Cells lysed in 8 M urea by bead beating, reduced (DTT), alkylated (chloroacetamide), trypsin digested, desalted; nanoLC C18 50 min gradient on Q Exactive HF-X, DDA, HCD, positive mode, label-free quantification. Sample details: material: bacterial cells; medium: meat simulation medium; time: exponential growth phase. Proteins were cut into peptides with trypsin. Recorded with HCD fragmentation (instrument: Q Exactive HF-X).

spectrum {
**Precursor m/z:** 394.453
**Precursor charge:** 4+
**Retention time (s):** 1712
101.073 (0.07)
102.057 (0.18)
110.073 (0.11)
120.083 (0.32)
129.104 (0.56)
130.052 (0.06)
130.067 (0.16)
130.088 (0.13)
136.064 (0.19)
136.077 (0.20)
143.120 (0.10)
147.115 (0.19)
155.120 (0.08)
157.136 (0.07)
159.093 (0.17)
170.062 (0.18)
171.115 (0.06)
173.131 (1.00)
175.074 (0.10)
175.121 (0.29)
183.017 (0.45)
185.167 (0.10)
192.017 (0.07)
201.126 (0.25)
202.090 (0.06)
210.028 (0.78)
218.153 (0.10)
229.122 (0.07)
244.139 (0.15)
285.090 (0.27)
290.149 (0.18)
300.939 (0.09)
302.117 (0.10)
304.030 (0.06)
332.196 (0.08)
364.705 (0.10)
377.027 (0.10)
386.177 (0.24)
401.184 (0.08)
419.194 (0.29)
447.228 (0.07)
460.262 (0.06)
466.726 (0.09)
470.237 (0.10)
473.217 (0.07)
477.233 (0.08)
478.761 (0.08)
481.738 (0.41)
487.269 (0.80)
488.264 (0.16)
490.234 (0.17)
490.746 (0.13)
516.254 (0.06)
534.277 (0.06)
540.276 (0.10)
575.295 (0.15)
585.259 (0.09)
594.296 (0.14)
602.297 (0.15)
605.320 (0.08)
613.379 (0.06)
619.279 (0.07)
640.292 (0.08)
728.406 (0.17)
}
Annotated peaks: 175.121 y1 +R, 290.149 y2 +D, 419.194 y3 +E, 490.234 y4 +A, 619.279 y5 +E, 129.104 b2++ +KK, 613.379 b6, 728.406 b7 +D, 364.705 b7++, 478.761 b9++ +ID, 401.184 y3-H2O, 534.277 b10-H2O++, 102.057 imm(E)
Sequence: KKVDAADIDEAEDR [0.99]
Molecular formula: C64H107N19O27
Cleavages seen: 8 of 13
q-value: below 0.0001
Order not shown by the fragments: V3-A6, I8-D9